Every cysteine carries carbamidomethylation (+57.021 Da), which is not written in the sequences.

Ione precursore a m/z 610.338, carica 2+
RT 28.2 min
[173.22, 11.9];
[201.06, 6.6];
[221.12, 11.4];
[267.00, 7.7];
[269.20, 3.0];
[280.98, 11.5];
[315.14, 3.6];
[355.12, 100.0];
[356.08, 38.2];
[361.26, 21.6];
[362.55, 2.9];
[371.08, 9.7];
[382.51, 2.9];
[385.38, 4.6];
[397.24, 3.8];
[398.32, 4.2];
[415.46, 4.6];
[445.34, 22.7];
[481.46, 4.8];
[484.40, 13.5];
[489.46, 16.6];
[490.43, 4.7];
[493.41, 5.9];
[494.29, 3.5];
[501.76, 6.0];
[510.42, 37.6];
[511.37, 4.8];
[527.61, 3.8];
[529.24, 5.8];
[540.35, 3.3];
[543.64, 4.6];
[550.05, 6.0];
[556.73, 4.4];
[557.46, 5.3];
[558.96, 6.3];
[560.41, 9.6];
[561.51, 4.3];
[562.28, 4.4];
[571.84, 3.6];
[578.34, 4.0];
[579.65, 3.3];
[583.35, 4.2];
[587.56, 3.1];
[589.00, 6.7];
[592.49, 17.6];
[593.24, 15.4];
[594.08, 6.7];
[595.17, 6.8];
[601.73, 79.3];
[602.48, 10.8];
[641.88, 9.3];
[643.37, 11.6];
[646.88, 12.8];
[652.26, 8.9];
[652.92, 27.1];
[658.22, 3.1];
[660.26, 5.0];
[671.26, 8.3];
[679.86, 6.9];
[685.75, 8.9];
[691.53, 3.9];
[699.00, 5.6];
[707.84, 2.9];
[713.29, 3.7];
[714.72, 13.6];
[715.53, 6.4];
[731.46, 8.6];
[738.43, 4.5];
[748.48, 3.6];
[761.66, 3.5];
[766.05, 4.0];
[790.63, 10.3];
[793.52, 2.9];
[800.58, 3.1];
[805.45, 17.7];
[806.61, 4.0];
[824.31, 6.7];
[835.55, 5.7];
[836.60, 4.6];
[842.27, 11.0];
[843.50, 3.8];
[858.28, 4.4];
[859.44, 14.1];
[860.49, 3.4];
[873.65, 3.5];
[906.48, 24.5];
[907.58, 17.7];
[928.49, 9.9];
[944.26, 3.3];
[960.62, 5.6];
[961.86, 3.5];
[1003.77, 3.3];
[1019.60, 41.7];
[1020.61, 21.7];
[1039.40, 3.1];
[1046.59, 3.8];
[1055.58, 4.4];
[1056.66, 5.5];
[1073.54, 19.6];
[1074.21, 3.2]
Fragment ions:
361.26  y3
489.46  y4
560.41  y5
280.98  y5²⁺
805.45  y7
906.48  y8
1019.60  y9
510.42  y9²⁺
201.06  b2
529.24  b5
660.26  b6
731.46  b7
859.44  b8
960.62  b9
1073.54  b10
397.24  b4-H2O
643.37  b6-NH3
713.29  b7-H2O
1055.58  b10-H2O
173.22  a2
601.73  precursor-H2O²⁺
490.43  y4 13C
561.51  y5 13C
806.61  y7 13C
860.49  b8 13C
907.58  y8 13C
1020.61  y9 13C
Plausible peptides:
  TVITNMAQTLK [99%]
Mods: none | Calculated monoisotopic mass: 1218.6642 Da | Matched intensity: 41% | Residues whose order the peaks leave open: T1-V2

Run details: Sample conditions: organism: bioreactor sludge microbial community; material: anaerobic bioreactor sludge; treatment: oleate (C18:1); medium: oleate; extract: SDS-PAGE gel fraction, trypsin digest; method: nanoLC-MS/MS, LTQ-Orbitrap. The proteins had been digested by trypsin. Acquired with CID fragmentation. Fragment tolerance: 0.5 m/z.